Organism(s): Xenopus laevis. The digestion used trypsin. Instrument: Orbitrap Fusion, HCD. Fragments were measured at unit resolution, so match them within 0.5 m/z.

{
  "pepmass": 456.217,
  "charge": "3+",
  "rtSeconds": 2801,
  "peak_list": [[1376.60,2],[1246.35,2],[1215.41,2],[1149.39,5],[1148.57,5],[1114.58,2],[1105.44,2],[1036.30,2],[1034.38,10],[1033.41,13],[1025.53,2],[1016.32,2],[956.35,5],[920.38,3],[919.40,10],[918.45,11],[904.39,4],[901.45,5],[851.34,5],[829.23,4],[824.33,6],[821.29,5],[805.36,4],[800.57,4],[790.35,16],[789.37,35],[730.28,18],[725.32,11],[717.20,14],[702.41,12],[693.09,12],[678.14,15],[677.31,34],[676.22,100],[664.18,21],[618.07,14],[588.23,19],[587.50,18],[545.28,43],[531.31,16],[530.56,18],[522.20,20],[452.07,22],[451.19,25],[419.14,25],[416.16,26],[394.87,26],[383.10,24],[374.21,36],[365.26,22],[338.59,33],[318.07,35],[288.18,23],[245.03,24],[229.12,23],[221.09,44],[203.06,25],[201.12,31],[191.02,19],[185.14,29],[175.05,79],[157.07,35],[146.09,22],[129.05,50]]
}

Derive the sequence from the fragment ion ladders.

The precursor ion at m/z 456.217 carries charge 3+, so its neutral mass is 1365.629 Da.

y fragments, read from the C-terminus, starting with one water and one proton (19.018):
y1 175.05: +156.03 = R
y2 288.18: +113.13 = L/I
y3 416.16: +127.98 = K/Q
y4 545.28: +129.12 = E
y5 676.22: +130.94 = M
y6 789.37: +113.15 = L/I
y7 918.45: +129.08 = E
y8 1033.41: +114.96 = D
y9 1148.57: +115.16 = D
Delta (MH+ - last y): 218.07 = a mass that would fit A + F, or A + M(+15.99), or C + D, or M + S

From these steps alone: [218.07]DDELME(K/Q)LR. Each L may be isoleucine.

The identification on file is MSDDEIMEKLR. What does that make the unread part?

MS accounts for the 218.07 gap (calc. 218.073).
Its calculated mass is 1365.627 Da, and the precursor gives 1365.629.

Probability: 99%
Assigned peaks:
175.05: y1
288.18: y2
416.16: y3
545.28: y4
676.22: y5
338.59: y5++
789.37: y6
918.45: y7
1033.41: y8
1148.57: y9
618.07: y10++
157.07: y1-H2O
901.45: y7-NH3
531.31: b9-H2O++
191.02: a2
451.19: y7-NH3++ or y7-H2O++
588.23: b10-NH3++ or b10-H2O++
677.31: y5 isotope
790.35: y6 isotope
1034.38: y8 isotope